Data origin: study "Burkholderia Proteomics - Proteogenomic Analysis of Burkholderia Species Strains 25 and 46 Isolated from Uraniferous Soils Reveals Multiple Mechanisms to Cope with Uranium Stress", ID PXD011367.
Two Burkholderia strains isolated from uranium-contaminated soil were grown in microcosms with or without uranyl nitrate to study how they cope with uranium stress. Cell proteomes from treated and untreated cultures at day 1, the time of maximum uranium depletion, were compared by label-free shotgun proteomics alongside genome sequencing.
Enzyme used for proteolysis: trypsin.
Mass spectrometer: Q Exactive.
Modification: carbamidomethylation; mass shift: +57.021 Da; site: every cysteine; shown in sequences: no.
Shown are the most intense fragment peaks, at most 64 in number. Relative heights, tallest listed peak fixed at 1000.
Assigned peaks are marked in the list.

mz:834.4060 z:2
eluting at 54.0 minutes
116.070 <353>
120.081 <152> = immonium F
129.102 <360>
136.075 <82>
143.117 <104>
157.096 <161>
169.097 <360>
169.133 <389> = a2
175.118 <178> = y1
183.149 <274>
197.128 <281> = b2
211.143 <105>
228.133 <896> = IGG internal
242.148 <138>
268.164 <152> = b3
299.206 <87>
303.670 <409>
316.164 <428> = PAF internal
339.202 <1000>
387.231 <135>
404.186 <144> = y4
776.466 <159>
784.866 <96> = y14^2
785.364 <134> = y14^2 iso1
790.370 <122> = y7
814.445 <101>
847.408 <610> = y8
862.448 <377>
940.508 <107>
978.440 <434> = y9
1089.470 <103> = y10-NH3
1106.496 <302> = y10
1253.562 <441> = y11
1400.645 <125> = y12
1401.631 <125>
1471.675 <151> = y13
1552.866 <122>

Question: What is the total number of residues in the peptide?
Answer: It has 15 residues.

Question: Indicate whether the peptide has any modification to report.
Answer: No, none.

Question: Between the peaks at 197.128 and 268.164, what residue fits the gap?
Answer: The spacing comes out at 71.036. That corresponds to alanine (A), residue mass 71.037.

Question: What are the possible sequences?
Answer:
- VPAFFQMGSWIGGDR (99%)